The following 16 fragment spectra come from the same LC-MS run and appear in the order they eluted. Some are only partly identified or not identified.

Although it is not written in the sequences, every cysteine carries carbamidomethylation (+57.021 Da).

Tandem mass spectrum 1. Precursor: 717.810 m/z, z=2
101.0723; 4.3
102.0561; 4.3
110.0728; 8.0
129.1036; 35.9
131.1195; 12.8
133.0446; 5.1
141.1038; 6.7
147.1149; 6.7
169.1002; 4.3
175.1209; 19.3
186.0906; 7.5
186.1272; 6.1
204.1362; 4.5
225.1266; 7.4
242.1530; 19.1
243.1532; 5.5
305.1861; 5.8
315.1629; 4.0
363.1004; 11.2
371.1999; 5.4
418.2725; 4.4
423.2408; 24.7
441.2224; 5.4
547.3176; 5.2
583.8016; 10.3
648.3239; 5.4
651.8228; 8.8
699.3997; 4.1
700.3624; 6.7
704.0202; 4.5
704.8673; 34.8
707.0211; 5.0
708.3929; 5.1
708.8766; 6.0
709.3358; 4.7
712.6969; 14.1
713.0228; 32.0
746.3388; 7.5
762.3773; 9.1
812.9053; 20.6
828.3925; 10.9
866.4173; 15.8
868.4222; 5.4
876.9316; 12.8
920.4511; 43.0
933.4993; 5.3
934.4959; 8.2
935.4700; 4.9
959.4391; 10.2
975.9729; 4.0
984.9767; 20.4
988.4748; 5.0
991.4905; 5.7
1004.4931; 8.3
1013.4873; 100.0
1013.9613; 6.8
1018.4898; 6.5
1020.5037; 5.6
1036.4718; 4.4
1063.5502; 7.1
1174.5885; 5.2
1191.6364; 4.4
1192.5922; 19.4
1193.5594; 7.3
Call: none found

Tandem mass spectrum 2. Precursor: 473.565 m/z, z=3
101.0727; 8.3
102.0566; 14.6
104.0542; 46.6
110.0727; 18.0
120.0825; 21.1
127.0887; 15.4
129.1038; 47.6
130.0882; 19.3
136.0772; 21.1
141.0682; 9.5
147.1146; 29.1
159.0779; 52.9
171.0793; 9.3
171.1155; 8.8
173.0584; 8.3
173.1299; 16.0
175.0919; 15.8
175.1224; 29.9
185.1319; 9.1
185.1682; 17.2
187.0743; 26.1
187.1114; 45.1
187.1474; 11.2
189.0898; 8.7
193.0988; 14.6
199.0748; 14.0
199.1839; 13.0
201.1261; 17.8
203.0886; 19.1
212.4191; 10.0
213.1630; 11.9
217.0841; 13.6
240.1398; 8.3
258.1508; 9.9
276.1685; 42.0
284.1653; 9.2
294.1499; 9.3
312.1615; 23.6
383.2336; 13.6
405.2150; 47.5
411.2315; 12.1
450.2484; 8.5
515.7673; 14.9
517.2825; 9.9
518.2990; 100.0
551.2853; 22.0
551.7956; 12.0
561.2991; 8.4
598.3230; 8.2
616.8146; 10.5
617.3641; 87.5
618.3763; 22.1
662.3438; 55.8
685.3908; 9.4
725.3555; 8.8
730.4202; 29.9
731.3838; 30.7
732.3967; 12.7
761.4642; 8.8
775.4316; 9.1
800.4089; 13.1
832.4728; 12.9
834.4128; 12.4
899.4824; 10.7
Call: DAMAMVDHCLKK
Confidence in the match: very strong, 98%
Modified residues: only the fixed ones
Elemental formula: C58H99N17O18S3
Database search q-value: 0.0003
Termini: one end was not made by the enzyme
Fragment matches:
104.0542 → imm(M)
110.0727 → imm(H)
129.1038 → y1-H2O
130.0882 → y1-NH3
147.1146 → y1
159.0779 → a2
187.0743 → b2
450.2484 → y7^2
515.7673 → y8^2
551.2853 → y9^2
616.8146 → y10^2
685.3908 → y5
800.4089 → y6
899.4824 → y7

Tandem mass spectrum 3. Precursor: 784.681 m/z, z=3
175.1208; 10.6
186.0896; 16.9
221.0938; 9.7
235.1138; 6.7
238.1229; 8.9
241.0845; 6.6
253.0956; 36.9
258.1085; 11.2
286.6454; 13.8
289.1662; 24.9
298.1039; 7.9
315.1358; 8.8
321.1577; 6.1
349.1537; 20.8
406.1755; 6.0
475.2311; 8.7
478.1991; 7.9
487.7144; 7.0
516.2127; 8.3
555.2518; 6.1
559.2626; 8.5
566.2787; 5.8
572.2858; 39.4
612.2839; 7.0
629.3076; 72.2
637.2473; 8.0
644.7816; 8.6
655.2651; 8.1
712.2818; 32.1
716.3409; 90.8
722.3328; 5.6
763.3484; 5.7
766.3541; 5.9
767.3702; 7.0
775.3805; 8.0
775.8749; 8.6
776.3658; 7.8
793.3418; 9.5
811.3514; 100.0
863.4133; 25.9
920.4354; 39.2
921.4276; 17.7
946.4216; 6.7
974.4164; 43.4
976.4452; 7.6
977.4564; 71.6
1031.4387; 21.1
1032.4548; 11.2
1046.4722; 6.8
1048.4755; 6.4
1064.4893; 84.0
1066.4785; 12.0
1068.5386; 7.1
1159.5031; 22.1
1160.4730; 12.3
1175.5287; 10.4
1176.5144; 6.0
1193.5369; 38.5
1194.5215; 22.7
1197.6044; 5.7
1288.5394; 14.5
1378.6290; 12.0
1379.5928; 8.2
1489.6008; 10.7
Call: DHPSSMGVYGQESGGFSGPGENR
Confidence in the match: very strong, 99%
Modified residues: none
Elemental formula: C97H142N30O37S
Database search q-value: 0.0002
Termini: one end was not made by the enzyme
Fragment matches:
175.1208 → y1
186.0896 → internal GQ
221.0938 → internal YG
238.1229 → y4^2
253.0956 → b2
286.6454 → y5^2
289.1662 → y2
315.1358 → internal GQE
349.1537 → internal YGQ
406.1755 → b8^2
475.2311 → y4
478.1991 → internal YGQE
487.7144 → b9^2
555.2518 → y5-NH3
559.2626 → internal PSSMGV
572.2858 → y5
612.2839 → y6-NH3
629.3076 → y6
637.2473 → b6-H2O
644.7816 → b12^2
655.2651 → b6
712.2818 → b7
716.3409 → y7
793.3418 → b8-H2O
811.3514 → b8
863.4133 → y8
920.4354 → y9
946.4216 → a9
974.4164 → b9
977.4564 → y10
1031.4387 → b10
1046.4722 → y11-H2O
1064.4893 → y11
1159.5031 → b11
1175.5287 → y12-H2O
1176.5144 → y12-NH3
1193.5369 → y12
1288.5394 → b12
1378.6290 → y14

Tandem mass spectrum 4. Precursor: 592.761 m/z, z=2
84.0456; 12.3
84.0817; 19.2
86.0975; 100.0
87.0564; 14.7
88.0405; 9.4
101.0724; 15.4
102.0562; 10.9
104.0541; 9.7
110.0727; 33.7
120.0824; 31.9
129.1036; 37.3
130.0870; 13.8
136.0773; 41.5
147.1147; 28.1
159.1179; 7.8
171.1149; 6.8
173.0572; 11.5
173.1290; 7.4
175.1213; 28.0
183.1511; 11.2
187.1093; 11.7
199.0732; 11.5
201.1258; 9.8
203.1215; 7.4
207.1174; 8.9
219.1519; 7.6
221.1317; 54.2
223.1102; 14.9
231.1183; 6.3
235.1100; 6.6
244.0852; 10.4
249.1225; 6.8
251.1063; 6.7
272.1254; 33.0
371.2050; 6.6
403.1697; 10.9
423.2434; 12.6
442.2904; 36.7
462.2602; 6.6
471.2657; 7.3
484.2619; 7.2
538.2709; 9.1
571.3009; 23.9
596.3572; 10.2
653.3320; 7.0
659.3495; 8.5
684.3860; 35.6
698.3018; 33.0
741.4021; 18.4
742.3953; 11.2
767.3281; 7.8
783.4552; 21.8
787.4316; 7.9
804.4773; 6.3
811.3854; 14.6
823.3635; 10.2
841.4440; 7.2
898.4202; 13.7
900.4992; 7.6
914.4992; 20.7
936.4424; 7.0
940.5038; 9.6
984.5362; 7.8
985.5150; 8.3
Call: DGNSLCDTFR
Confidence in the match: strong, 95%
Modified residues: only the fixed ones
Elemental formula: C47H73N15O19S
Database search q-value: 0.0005
Termini: one end was not made by the enzyme
Fragment matches:
86.0975 → imm(L/I)
87.0564 → imm(N)
88.0405 → a1
120.0824 → imm(F)
173.0572 → b2
175.1213 → y1
423.2434 → y3
538.2709 → y4
698.3018 → y5
811.3854 → y6
898.4202 → y7

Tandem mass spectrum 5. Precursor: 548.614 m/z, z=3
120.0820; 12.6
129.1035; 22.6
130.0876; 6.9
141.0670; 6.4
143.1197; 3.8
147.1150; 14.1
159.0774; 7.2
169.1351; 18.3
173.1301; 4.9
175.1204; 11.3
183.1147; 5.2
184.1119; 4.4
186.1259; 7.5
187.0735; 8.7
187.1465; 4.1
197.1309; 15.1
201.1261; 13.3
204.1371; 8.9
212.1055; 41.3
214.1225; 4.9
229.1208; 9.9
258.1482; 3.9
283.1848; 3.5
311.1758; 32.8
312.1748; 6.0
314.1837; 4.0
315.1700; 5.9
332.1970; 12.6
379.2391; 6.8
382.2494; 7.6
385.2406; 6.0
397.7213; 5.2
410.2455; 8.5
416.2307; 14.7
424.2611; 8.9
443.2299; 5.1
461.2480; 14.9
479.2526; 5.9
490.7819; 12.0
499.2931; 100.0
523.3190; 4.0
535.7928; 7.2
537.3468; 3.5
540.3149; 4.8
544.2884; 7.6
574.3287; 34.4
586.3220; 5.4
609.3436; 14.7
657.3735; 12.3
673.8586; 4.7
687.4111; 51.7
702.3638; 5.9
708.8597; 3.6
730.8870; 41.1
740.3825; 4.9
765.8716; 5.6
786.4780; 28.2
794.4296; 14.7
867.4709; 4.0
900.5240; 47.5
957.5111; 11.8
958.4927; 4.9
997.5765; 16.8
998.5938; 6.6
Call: LDEDTIYHLQPSGR
Confidence in the match: strong, 90%
Modified residues: none
Elemental formula: C71H110N20O25
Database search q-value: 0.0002
Termini: one end was not made by the enzyme
Fragment matches:
175.1204 → y1
201.1261 → a2
229.1208 → b2
397.7213 → y7^2
416.2307 → y4
479.2526 → y8^2
535.7928 → y9^2
544.2884 → y5
586.3220 → y10^2
657.3735 → y6
765.8716 → y13^2
794.4296 → y7
957.5111 → y8

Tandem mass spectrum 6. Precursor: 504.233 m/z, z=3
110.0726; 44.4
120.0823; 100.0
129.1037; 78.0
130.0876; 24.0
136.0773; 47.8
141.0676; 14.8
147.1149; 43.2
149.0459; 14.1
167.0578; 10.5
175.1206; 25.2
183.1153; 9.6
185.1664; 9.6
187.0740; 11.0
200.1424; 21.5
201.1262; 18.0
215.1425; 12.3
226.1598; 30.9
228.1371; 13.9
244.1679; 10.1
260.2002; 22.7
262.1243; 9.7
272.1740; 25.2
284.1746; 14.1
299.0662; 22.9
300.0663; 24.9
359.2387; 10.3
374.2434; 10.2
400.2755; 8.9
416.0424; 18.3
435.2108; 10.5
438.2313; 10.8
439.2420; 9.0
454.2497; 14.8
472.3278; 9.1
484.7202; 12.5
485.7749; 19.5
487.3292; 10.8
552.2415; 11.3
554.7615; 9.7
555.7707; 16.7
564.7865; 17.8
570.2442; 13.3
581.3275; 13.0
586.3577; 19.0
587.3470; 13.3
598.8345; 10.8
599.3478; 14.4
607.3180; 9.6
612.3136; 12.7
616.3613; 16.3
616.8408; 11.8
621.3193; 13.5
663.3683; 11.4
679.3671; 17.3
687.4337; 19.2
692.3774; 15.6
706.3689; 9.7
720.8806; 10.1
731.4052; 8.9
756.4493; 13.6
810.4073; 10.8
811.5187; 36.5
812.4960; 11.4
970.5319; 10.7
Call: HAMETMMFTFHK
Confidence in the match: moderate, 80%
Alternatives: anything else, very weak, 20%
Fragment matches:
110.0726 → imm(H)
120.0823 → imm(F)
129.1037 → y1-H2O
130.0876 → y1-NH3
147.1149 → y1
284.1746 → y2
570.2442 → b5
679.3671 → y5
810.4073 → y6

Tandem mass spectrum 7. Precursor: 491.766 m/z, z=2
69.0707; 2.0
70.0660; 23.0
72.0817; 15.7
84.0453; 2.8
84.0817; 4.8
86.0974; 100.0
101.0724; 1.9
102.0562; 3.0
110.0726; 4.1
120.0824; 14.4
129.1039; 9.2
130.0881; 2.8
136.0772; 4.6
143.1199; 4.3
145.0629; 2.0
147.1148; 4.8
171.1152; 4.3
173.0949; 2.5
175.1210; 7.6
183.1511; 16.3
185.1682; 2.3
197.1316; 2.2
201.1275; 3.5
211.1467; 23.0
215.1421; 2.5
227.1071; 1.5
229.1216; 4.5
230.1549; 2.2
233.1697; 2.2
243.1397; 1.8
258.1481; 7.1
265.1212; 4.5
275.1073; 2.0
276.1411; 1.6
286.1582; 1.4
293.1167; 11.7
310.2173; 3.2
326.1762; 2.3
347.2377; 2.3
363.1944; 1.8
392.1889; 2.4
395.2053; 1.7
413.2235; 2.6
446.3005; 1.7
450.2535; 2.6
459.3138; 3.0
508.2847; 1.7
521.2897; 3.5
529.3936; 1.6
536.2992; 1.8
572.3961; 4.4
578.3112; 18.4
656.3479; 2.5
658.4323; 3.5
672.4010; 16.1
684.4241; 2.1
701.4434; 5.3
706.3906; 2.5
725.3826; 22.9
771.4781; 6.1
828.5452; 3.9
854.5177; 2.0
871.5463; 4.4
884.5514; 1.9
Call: SGIFGAFQR
Confidence in the match: very strong, 99%
Modified residues: none
Elemental formula: C45H67N13O12
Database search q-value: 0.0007
Termini: one end was not made by the enzyme
Fragment matches:
84.0453 → imm(Q-NH3)
86.0974 → imm(L/I)
101.0724 → imm(Q)
120.0824 → imm(F)
143.1199 → internal GI-CO
145.0629 → b2
171.1152 → internal GI
175.1210 → y1
230.1549 → a3
258.1481 → b3
286.1582 → y2-NH3
363.1944 → y6^2
450.2535 → y3
521.2897 → y4
578.3112 → y5
725.3826 → y6

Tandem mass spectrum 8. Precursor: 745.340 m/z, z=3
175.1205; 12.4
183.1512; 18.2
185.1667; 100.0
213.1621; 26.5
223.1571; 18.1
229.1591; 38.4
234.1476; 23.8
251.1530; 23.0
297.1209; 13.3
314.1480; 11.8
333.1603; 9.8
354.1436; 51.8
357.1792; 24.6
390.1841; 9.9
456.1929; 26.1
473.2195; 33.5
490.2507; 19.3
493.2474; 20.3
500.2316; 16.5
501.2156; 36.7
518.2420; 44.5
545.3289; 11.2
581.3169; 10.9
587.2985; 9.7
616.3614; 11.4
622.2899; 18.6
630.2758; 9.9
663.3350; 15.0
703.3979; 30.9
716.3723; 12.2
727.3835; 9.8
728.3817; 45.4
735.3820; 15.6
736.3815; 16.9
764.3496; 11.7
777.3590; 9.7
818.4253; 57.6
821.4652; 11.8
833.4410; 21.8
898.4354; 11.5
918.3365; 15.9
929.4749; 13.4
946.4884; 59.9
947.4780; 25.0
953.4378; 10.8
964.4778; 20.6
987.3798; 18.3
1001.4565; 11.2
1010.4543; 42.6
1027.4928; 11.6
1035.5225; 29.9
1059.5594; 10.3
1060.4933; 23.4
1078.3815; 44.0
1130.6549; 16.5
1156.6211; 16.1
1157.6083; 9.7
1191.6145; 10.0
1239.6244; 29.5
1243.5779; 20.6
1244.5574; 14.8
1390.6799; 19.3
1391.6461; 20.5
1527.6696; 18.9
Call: VYHENCDCPLQDSAAWLR
Confidence in the match: very strong, 99%
Modified residues: only the fixed ones
Elemental formula: C95H140N28O31S2
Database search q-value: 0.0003
Termini: one end was not made by the enzyme
Fragment matches:
175.1205 → y1
545.3289 → y4
616.3614 → y5
703.3979 → y6
818.4253 → y7
918.3365 → b7
946.4884 → y8
1059.5594 → y9
1078.3815 → b8
1156.6211 → y10

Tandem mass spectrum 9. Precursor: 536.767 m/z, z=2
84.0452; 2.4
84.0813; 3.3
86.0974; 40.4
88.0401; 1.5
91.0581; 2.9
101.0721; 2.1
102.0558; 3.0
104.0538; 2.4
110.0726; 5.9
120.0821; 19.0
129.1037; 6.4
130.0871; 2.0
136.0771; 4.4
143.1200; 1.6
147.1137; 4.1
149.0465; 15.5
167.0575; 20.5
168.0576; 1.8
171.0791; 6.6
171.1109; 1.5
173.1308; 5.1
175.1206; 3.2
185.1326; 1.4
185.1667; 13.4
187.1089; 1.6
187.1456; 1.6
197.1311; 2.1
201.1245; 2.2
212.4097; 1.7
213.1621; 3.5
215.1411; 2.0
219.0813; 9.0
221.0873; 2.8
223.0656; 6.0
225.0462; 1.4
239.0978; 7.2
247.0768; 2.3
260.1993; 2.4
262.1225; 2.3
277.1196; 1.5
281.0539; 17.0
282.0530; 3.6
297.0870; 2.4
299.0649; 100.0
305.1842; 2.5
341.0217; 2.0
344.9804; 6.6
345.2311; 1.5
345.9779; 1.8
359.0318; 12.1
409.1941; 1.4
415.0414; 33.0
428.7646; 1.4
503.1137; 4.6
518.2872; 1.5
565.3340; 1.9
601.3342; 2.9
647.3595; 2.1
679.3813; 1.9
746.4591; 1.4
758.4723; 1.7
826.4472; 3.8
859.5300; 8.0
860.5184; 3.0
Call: DMFNFLASK
Confidence in the match: moderate, 75%
Alternatives: anything else, very weak, 25%
Fragment matches:
84.0813 → imm(K-NH3)
86.0974 → imm(L/I)
88.0401 → a1
104.0538 → imm(M)
120.0821 → imm(F)
129.1037 → y1-H2O
130.0871 → y1-NH3
147.1137 → y1
201.1245 → y4-NH3^2
219.0813 → a2
247.0768 → b2
305.1842 → y3
565.3340 → y5
679.3813 → y6
826.4472 → y7

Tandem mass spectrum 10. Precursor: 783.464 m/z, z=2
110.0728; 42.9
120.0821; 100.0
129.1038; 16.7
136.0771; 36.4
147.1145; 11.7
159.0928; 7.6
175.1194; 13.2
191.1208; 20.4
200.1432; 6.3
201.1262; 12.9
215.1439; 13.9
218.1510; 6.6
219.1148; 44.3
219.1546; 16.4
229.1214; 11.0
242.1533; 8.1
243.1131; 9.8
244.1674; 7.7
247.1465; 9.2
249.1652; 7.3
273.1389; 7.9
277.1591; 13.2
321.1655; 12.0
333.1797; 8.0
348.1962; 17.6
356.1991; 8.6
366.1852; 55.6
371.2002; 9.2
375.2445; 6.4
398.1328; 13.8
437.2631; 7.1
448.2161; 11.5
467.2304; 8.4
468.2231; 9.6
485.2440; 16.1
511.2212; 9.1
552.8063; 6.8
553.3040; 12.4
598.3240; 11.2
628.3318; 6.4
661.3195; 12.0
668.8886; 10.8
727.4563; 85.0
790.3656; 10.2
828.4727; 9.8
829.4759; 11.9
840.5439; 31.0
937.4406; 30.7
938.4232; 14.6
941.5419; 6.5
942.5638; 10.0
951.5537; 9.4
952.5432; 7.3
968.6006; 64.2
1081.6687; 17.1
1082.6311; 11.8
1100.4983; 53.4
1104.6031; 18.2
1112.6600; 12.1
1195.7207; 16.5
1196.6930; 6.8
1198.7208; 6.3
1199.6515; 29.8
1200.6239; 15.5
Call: LEQNIQLPAALLSR
Confidence in the match: strong, 90%
Modified residues: none
Elemental formula: C69H120N20O21
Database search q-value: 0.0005
Termini: one end was not made by the enzyme
Fragment matches:
175.1194 → y1
215.1439 → a2
356.1991 → internal QNI
371.2002 → b3
375.2445 → y3
467.2304 → b4-H2O
485.2440 → b4
598.3240 → b5
727.4563 → y7
840.5439 → y8
951.5537 → y9-NH3
968.6006 → y9
1081.6687 → y10
1195.7207 → y11

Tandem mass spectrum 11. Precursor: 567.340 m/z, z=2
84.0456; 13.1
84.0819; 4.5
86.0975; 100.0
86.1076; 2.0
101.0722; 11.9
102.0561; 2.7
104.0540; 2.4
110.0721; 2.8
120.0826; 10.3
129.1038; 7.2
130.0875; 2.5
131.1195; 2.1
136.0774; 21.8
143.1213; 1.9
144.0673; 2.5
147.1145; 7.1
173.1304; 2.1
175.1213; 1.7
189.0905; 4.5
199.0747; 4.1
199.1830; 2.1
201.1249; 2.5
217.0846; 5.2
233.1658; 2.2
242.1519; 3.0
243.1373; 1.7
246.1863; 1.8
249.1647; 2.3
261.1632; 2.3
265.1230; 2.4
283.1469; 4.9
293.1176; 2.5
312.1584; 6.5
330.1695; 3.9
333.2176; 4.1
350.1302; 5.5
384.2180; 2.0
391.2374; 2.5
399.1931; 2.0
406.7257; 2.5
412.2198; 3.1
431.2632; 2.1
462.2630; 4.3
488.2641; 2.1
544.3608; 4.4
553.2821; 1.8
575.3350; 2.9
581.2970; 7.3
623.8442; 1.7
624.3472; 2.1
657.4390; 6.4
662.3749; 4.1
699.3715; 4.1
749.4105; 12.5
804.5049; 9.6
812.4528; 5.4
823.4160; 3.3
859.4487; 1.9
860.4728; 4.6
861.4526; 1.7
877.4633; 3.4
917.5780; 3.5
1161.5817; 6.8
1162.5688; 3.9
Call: no confident match

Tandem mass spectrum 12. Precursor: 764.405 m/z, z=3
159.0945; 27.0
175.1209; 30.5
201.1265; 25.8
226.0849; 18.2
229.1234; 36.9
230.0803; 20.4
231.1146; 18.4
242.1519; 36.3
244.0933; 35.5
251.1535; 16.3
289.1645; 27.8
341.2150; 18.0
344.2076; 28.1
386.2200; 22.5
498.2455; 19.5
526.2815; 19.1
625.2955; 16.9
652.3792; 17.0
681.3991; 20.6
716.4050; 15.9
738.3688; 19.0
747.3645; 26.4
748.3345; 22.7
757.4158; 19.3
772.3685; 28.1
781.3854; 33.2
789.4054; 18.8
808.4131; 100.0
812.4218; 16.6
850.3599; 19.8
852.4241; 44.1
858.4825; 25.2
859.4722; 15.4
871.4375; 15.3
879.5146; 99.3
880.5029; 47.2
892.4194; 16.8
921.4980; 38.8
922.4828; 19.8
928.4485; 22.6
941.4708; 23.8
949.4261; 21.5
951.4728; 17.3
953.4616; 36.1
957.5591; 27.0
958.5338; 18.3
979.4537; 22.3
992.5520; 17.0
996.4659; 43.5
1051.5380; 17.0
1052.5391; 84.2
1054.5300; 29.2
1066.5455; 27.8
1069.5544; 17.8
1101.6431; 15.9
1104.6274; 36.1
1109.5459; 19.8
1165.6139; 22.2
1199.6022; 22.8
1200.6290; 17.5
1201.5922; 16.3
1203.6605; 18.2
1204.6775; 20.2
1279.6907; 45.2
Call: LQVELDNVTGLLSQSDSKSSK[+43.0058]
Confidence in the match: very weak, 35%
Alternatives: anything else, moderate, 65%
Fragment matches:
242.1519 → b2
341.2150 → b3
812.4218 → b7
996.4659 → y9
1051.5380 → b20^2
1052.5391 → b10-NH3
1069.5544 → b10
1109.5459 → y10
1165.6139 → b11-NH3

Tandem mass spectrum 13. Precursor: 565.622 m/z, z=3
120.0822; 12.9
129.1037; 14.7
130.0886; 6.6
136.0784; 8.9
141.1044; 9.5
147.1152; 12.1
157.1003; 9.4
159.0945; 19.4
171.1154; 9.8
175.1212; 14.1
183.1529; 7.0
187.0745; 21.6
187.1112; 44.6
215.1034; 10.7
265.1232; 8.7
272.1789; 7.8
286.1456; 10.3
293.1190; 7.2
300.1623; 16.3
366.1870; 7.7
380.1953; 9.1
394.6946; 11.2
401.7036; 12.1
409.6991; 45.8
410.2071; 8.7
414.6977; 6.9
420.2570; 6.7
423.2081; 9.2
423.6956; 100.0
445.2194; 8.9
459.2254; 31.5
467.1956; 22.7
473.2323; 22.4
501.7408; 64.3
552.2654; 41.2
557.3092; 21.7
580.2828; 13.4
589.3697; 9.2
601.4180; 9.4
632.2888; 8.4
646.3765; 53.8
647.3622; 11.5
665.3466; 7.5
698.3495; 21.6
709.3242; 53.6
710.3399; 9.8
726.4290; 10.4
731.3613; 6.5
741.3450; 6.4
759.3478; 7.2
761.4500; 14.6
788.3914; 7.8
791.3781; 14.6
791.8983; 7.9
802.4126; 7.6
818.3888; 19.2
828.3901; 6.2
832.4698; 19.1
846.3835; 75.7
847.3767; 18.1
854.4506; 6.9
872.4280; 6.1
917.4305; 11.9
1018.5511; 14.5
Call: MGAVFMDAPVSGGVGAAR selected as M+2
Confidence in the match: very weak, 30%
Alternatives: anything else, moderate, 70%
Fragment matches:
120.0822 → imm(F)
175.1212 → y1
300.1623 → y3-NH3

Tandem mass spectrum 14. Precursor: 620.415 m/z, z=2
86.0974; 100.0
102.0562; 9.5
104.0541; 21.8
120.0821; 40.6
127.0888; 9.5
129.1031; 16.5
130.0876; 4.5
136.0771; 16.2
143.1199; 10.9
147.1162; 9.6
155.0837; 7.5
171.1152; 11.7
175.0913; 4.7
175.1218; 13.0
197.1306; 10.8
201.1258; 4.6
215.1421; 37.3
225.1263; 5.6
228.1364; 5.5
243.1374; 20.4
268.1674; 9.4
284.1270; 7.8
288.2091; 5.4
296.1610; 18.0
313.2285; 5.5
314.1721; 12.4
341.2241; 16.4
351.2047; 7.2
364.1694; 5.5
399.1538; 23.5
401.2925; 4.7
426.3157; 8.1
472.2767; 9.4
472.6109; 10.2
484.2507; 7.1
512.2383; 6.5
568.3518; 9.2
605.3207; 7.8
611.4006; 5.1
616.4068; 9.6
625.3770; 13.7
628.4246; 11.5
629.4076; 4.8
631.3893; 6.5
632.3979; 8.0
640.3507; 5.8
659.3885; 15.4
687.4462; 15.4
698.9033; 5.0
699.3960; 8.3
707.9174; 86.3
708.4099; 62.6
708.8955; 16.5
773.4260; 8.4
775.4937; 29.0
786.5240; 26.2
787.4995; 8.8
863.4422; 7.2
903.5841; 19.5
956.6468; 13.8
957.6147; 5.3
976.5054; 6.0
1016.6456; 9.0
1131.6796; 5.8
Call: LGLGIVAGSLLVK
Confidence in the match: strong, 90%
Modified residues: none
Elemental formula: C58H106N14O15
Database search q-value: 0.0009
Termini: one end was not made by the enzyme
Fragment matches:
86.0974 → imm(L/I)
129.1031 → y1-H2O
130.0876 → y1-NH3
143.1199 → a2
147.1162 → y1
171.1152 → b2
228.1364 → internal GLG
313.2285 → a4
341.2241 → b4
611.4006 → parent-H2O^2
616.4068 → y6
687.4462 → y7
786.5240 → y8

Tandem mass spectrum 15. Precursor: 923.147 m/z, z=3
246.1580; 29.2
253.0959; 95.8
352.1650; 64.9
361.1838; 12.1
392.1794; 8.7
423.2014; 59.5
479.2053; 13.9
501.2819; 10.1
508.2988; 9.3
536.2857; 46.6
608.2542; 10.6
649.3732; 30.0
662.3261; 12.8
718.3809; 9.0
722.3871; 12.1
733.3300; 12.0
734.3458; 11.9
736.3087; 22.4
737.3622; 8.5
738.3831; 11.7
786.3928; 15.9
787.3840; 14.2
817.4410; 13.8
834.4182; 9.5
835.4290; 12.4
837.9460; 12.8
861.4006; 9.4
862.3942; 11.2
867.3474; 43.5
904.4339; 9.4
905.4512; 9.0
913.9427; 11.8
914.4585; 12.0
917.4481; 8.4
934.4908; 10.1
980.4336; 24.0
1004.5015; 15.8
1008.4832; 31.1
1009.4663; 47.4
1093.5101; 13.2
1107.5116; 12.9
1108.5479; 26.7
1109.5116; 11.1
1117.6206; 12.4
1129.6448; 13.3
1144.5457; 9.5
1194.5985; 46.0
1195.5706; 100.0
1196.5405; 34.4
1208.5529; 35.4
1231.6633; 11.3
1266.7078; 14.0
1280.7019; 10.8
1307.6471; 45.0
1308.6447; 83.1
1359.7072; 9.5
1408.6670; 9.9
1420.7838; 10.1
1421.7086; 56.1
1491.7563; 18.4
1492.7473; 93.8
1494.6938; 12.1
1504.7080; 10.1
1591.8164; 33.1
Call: LIGQHLN[+0.9840]GLGLNQTVDLLMQESGCR
Confidence in the match: weak, 60%
Alternatives: LIGQHLNGLGLN[+0.9840]QTVDLLMQESGCR, very weak, 20%; LIGQHLNGLGLNQ[+0.9840]TVDLLMQESGCR, very weak, 5%; anything else, very weak, 15%
The fragments leave the site open.
Fragment matches for the first candidate:
479.2053 → y4
608.2542 → y5
722.3871 → b14-NH3^2
736.3087 → y6
837.9460 → b16^2
867.3474 → y7
917.4481 → parent-NH3^3
980.4336 → y8
1093.5101 → y9
1117.6206 → b11
1208.5529 → y10
1231.6633 → b12
1408.6670 → y12

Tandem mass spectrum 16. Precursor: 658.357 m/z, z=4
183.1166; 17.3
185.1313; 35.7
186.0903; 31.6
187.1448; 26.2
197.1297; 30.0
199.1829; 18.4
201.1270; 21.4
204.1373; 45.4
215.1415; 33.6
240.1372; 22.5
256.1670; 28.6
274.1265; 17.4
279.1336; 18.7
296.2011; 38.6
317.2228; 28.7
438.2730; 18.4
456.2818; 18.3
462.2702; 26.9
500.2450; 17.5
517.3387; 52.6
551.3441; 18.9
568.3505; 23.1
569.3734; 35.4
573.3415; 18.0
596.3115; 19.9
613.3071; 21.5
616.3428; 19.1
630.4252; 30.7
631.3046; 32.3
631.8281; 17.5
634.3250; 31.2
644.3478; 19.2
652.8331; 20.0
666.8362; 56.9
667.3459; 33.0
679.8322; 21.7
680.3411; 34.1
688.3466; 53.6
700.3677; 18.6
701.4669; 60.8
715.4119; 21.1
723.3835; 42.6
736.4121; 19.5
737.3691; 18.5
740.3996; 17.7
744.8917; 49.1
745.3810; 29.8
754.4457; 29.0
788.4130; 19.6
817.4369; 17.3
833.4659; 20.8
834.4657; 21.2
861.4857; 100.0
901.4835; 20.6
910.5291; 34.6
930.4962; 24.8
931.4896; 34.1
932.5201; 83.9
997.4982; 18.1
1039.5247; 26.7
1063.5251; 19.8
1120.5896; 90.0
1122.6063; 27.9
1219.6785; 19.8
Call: none found

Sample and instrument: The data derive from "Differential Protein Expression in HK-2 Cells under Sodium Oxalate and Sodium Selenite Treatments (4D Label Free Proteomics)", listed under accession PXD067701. The origin of the sample is Homo sapiens. Sample conditions: strain: HK-2; material: cells. The protease used was trypsin. The measurements used Q Exactive as the mass spectrometer and HCD for fragmentation.